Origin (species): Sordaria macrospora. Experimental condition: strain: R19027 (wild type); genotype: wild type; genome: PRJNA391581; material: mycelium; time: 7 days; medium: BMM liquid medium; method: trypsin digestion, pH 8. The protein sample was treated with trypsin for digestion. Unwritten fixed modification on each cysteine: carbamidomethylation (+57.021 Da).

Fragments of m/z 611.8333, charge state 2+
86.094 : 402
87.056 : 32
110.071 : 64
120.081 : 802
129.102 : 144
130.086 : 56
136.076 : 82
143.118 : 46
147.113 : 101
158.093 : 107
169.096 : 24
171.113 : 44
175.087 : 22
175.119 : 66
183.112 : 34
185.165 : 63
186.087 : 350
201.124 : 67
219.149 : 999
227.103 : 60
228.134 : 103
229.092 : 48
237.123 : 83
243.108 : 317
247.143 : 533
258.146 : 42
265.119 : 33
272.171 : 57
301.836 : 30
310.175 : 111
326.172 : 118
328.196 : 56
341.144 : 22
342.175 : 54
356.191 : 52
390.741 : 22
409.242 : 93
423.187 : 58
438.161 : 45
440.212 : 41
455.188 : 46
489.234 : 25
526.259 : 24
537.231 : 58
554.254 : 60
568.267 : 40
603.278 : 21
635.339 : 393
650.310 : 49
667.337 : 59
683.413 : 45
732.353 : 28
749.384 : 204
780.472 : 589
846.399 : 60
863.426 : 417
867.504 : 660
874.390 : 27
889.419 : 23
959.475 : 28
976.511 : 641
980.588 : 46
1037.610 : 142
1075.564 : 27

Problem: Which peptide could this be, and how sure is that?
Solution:
* FVINNPEVYK (probable, 90%)

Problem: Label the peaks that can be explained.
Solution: 87.056 -> Imm-N | 120.081 -> Imm-F | 129.102 -> y1-H2O | 130.086 -> y1-NH3 | 136.076 -> Imm-Y | 147.113 -> y1 | 219.149 -> a2 | 227.103 -> internal-PE | 228.134 -> internal-IN | 229.092 -> internal-NN | 247.143 -> b2 | 310.175 -> y2 | 326.172 -> internal-PEV | 341.144 -> internal-NPE | 342.175 -> internal-INN | 409.242 -> y3 | 440.212 -> internal-NPEV | 455.188 -> internal-NNPE | 489.234 -> internal-PEVY | 635.339 -> y5 | 732.353 -> y6-NH3 | 749.384 -> y6 | 846.399 -> y7-NH3 | 863.426 -> y7 | 959.475 -> y8-NH3 | 976.511 -> y8

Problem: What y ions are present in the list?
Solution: y1, y2, y3, y5, y6, y7 and y8.